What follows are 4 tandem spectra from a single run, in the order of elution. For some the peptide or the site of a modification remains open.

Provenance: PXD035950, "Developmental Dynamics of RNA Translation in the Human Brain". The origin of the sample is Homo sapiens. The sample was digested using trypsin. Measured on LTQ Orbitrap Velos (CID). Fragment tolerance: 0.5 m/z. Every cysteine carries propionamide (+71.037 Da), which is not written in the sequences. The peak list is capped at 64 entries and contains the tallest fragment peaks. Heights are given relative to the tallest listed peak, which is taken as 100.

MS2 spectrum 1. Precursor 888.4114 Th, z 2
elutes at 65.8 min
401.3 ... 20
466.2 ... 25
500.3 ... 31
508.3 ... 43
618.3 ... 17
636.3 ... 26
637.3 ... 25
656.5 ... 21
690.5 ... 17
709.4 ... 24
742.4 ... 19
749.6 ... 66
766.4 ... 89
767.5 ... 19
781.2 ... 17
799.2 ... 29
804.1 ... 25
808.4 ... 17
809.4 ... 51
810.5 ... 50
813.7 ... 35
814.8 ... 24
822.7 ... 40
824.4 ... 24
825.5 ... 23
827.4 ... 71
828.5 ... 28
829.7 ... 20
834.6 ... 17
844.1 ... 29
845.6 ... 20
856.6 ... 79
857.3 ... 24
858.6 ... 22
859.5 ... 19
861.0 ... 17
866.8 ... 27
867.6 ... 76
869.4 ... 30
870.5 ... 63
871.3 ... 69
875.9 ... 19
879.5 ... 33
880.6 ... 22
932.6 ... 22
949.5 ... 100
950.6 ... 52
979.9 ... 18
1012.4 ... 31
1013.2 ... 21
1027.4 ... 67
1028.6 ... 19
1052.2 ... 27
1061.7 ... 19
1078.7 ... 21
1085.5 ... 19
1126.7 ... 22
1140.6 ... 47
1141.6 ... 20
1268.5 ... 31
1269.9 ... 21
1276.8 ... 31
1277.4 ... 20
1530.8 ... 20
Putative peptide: SLGQNPTEAELQDM[+15.9949]IN (prob. 90%)
Fragment annotation:
401.3 ... 20 "n/a"
466.2 ... 25 "n/a"
500.3 ... 31 "b5"
508.3 ... 43 "y4"
618.3 ... 17 "y5-H2O"
636.3 ... 26 "y5"
637.3 ... 25 "n/a"
656.5 ... 21 "n/a"
690.5 ... 17 "n/a"
709.4 ... 24 "n/a"
742.4 ... 19 "n/a"
749.6 ... 66 "y6"
766.4 ... 89 "n/a"
767.5 ... 19 "n/a"
781.2 ... 17 "n/a"
799.2 ... 29 "n/a"
804.1 ... 25 "n/a"
808.4 ... 17 "n/a"
809.4 ... 51 "b8-H2O"
810.5 ... 50 "n/a"
813.7 ... 35 "n/a"
814.8 ... 24 "n/a"
822.7 ... 40 "n/a"
824.4 ... 24 "n/a"
825.5 ... 23 "n/a"
827.4 ... 71 "b8"
828.5 ... 28 "b8 iso1"
829.7 ... 20 "n/a"
834.6 ... 17 "n/a"
844.1 ... 29 "n/a"
845.6 ... 20 "n/a"
856.6 ... 79 "n/a"
857.3 ... 24 "n/a"
858.6 ... 22 "n/a"
859.5 ... 19 "n/a"
861.0 ... 17 "n/a"
866.8 ... 27 "n/a"
867.6 ... 76 "n/a"
869.4 ... 30 "n/a"
870.5 ... 63 "n/a"
871.3 ... 69 "n/a"
875.9 ... 19 "n/a"
879.5 ... 33 "precursor-H2O 2+"
880.6 ... 22 "n/a"
932.6 ... 22 "n/a"
949.5 ... 100 "y8"
950.6 ... 52 "y8 iso1"
979.9 ... 18 "n/a"
1012.4 ... 31 "n/a"
1013.2 ... 21 "n/a"
1027.4 ... 67 "b10"
1028.6 ... 19 "n/a"
1052.2 ... 27 "n/a"
1061.7 ... 19 "n/a"
1078.7 ... 21 "y9"
1085.5 ... 19 "n/a"
1126.7 ... 22 "n/a"
1140.6 ... 47 "b11"
1141.6 ... 20 "b11 iso1"
1268.5 ... 31 "b12"
1269.9 ... 21 "n/a"
1276.8 ... 31 "y11"
1277.4 ... 20 "n/a"
1530.8 ... 20 "b14"

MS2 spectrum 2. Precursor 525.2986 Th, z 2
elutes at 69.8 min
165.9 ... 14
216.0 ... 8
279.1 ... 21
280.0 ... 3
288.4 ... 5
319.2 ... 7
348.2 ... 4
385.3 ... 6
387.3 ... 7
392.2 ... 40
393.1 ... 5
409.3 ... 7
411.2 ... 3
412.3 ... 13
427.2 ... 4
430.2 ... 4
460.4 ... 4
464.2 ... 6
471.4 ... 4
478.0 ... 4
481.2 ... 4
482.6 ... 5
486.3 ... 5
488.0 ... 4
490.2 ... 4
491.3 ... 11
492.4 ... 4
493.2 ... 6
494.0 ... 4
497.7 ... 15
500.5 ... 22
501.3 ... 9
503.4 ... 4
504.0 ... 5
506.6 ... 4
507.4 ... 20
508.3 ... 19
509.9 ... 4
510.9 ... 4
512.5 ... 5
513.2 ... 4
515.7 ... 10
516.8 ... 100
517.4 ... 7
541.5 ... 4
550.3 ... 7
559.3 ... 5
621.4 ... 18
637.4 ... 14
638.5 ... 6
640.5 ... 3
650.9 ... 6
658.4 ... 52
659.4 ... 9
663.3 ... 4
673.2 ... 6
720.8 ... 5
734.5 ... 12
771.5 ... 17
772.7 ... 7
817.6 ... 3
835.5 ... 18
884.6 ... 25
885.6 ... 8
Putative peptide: TDKTLVLLM[+15.9949] (prob. 95%)
Fragment annotation:
165.9 ... 14 "y1"
216.0 ... 8 "n/a"
279.1 ... 21 "y2"
280.0 ... 3 "n/a"
288.4 ... 5 "n/a"
319.2 ... 7 "n/a"
348.2 ... 4 "n/a"
385.3 ... 6 "n/a"
387.3 ... 7 "n/a"
392.2 ... 40 "y3"
393.1 ... 5 "y3 iso1"
409.3 ... 7 "n/a"
411.2 ... 3 "n/a"
412.3 ... 13 "n/a"
427.2 ... 4 "n/a"
430.2 ... 4 "n/a"
460.4 ... 4 "n/a"
464.2 ... 6 "n/a"
471.4 ... 4 "n/a"
478.0 ... 4 "n/a"
481.2 ... 4 "n/a"
482.6 ... 5 "n/a"
486.3 ... 5 "n/a"
488.0 ... 4 "n/a"
490.2 ... 4 "n/a"
491.3 ... 11 "y4"
492.4 ... 4 "y4 iso1"
493.2 ... 6 "n/a"
494.0 ... 4 "n/a"
497.7 ... 15 "n/a"
500.5 ... 22 "n/a"
501.3 ... 9 "n/a"
503.4 ... 4 "n/a"
504.0 ... 5 "n/a"
506.6 ... 4 "n/a"
507.4 ... 20 "n/a"
508.3 ... 19 "n/a"
509.9 ... 4 "n/a"
510.9 ... 4 "n/a"
512.5 ... 5 "n/a"
513.2 ... 4 "n/a"
515.7 ... 10 "n/a"
516.8 ... 100 "n/a"
517.4 ... 7 "n/a"
541.5 ... 4 "n/a"
550.3 ... 7 "n/a"
559.3 ... 5 "b5"
621.4 ... 18 "n/a"
637.4 ... 14 "n/a"
638.5 ... 6 "n/a"
640.5 ... 3 "n/a"
650.9 ... 6 "n/a"
658.4 ... 52 "b6"
659.4 ... 9 "b6 iso1"
663.3 ... 4 "n/a"
673.2 ... 6 "n/a"
720.8 ... 5 "n/a"
734.5 ... 12 "n/a"
771.5 ... 17 "b7"
772.7 ... 7 "n/a"
817.6 ... 3 "n/a"
835.5 ... 18 "n/a"
884.6 ... 25 "b8"
885.6 ... 8 "b8 iso1"

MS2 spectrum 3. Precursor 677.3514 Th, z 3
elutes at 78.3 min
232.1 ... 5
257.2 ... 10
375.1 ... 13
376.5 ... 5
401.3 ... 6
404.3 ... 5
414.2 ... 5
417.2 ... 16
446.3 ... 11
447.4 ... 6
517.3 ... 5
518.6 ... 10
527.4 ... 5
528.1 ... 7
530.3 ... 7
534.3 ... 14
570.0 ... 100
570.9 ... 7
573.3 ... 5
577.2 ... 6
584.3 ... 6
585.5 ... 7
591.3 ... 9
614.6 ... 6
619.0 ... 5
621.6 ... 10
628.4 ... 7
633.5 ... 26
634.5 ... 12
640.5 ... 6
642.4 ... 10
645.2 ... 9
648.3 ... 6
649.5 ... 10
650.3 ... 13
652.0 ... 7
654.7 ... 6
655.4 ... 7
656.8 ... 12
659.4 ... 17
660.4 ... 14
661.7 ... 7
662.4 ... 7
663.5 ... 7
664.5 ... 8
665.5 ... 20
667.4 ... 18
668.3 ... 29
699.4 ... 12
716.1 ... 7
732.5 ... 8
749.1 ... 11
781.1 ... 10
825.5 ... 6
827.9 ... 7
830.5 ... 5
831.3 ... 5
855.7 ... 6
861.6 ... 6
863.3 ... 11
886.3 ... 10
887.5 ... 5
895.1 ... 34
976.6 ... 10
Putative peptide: RLQQ[+0.9840]TQAQVDEVVDIMR (prob. 45%); or RLQ[+0.9840]QTQAQVDEVVDIMR (prob. 45%)
Localization is not certain.
Fragment annotation (first sequence):
232.1 ... 5 "n/a"
257.2 ... 10 "n/a"
375.1 ... 13 "n/a"
376.5 ... 5 "n/a"
401.3 ... 6 "y3-H2O"
404.3 ... 5 "n/a"
414.2 ... 5 "n/a"
417.2 ... 16 "n/a"
446.3 ... 11 "n/a"
447.4 ... 6 "n/a"
517.3 ... 5 "y4-NH3"
518.6 ... 10 "n/a"
527.4 ... 5 "b4"
528.1 ... 7 "n/a"
530.3 ... 7 "n/a"
534.3 ... 14 "y4"
570.0 ... 100 "n/a"
570.9 ... 7 "n/a"
573.3 ... 5 "n/a"
577.2 ... 6 "n/a"
584.3 ... 6 "n/a"
585.5 ... 7 "b10 2+"
591.3 ... 9 "n/a"
614.6 ... 6 "n/a"
619.0 ... 5 "n/a"
621.6 ... 10 "n/a"
628.4 ... 7 "b5"
633.5 ... 26 "y5"
634.5 ... 12 "y5 iso1"
640.5 ... 6 "n/a"
642.4 ... 10 "n/a"
645.2 ... 9 "n/a"
648.3 ... 6 "n/a"
649.5 ... 10 "n/a"
650.3 ... 13 "b11 2+"
652.0 ... 7 "n/a"
654.7 ... 6 "n/a"
655.4 ... 7 "n/a"
656.8 ... 12 "n/a"
659.4 ... 17 "n/a"
660.4 ... 14 "n/a"
661.7 ... 7 "n/a"
662.4 ... 7 "n/a"
663.5 ... 7 "n/a"
664.5 ... 8 "n/a"
665.5 ... 20 "n/a"
667.4 ... 18 "n/a"
668.3 ... 29 "n/a"
699.4 ... 12 "b12 2+"
716.1 ... 7 "n/a"
732.5 ... 8 "y6"
749.1 ... 11 "b13 2+"
781.1 ... 10 "n/a"
825.5 ... 6 "n/a"
827.9 ... 7 "n/a"
830.5 ... 5 "n/a"
831.3 ... 5 "n/a"
855.7 ... 6 "n/a"
861.6 ... 6 "y7"
863.3 ... 11 "b15 2+"
886.3 ... 10 "n/a"
887.5 ... 5 "n/a"
895.1 ... 34 "n/a"
976.6 ... 10 "y8"

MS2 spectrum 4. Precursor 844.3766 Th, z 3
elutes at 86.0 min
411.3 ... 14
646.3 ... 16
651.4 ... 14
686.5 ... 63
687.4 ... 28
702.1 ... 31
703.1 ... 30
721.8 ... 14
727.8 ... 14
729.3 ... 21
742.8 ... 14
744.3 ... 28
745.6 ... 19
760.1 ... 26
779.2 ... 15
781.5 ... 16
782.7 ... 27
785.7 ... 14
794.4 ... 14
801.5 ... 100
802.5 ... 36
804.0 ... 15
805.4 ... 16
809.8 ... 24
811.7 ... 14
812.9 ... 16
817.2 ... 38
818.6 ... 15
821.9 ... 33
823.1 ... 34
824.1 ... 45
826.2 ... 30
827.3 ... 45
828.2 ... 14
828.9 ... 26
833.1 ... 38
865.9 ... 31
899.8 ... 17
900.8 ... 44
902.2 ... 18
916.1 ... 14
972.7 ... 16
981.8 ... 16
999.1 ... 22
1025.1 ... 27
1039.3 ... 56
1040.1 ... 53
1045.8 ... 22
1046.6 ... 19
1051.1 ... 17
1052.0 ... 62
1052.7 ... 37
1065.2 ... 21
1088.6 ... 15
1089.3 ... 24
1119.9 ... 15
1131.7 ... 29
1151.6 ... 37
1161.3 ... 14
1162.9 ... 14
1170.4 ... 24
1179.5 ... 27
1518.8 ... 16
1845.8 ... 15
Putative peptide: SGDPEEEEEEEEELVDPLTTVR (prob. 90%)
Fragment annotation:
411.3 ... 14 "n/a"
646.3 ... 16 "n/a"
651.4 ... 14 "n/a"
686.5 ... 63 "y6"
687.4 ... 28 "y6 iso1"
702.1 ... 31 "n/a"
703.1 ... 30 "n/a"
721.8 ... 14 "n/a"
727.8 ... 14 "n/a"
729.3 ... 21 "n/a"
742.8 ... 14 "n/a"
744.3 ... 28 "b7"
745.6 ... 19 "n/a"
760.1 ... 26 "b13 2+"
779.2 ... 15 "n/a"
781.5 ... 16 "n/a"
782.7 ... 27 "n/a"
785.7 ... 14 "n/a"
794.4 ... 14 "n/a"
801.5 ... 100 "y7"
802.5 ... 36 "y7 iso1"
804.0 ... 15 "n/a"
805.4 ... 16 "n/a"
809.8 ... 24 "n/a"
811.7 ... 14 "n/a"
812.9 ... 16 "n/a"
817.2 ... 38 "n/a"
818.6 ... 15 "n/a"
821.9 ... 33 "n/a"
823.1 ... 34 "n/a"
824.1 ... 45 "n/a"
826.2 ... 30 "n/a"
827.3 ... 45 "n/a"
828.2 ... 14 "n/a"
828.9 ... 26 "n/a"
833.1 ... 38 "n/a"
865.9 ... 31 "b15 2+"
899.8 ... 17 "n/a"
900.8 ... 44 "n/a"
902.2 ... 18 "n/a"
916.1 ... 14 "n/a"
972.7 ... 16 "n/a"
981.8 ... 16 "n/a"
999.1 ... 22 "n/a"
1025.1 ... 27 "n/a"
1039.3 ... 56 "n/a"
1040.1 ... 53 "n/a"
1045.8 ... 22 "n/a"
1046.6 ... 19 "n/a"
1051.1 ... 17 "n/a"
1052.0 ... 62 "n/a"
1052.7 ... 37 "n/a"
1065.2 ... 21 "n/a"
1088.6 ... 15 "n/a"
1089.3 ... 24 "n/a"
1119.9 ... 15 "n/a"
1131.7 ... 29 "n/a"
1151.6 ... 37 "n/a"
1161.3 ... 14 "n/a"
1162.9 ... 14 "n/a"
1170.4 ... 24 "n/a"
1179.5 ... 27 "b21 2+"
1518.8 ... 16 "n/a"
1845.8 ... 15 "b16"